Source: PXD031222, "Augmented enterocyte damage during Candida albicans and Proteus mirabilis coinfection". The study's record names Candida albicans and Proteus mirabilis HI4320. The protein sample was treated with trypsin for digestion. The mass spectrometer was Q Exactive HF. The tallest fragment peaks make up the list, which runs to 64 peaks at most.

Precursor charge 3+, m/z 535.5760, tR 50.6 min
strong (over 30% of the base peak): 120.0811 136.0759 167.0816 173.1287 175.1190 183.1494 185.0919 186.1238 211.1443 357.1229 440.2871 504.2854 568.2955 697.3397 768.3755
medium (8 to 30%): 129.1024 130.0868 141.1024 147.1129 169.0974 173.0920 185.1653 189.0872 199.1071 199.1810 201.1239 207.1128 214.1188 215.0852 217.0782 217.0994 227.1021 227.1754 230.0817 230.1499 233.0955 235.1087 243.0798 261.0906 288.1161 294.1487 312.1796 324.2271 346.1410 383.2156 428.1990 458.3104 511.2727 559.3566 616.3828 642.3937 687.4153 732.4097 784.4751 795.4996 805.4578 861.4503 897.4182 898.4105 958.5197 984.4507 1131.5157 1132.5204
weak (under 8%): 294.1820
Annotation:
  175.1190 y1
  312.1796 y2
  383.2156 y3
  511.2727 y4
  568.2955 y5
  697.3397 y6
  768.3755 y7
  897.4182 y8
  984.4507 y9
  1131.5157 y10
  261.0906 b2
  243.0798 b2-18
  357.1229 b3-18
  233.0955 a2
  120.0811 immonium F
  1132.5204 y10 isotope
Match: EMNVFSEAEGQAHR
Conf.: 99%
Could also be: none in contention
Modified residues: none
Share of listed intensity explained: 33%
Observed mass: 1603.706 Da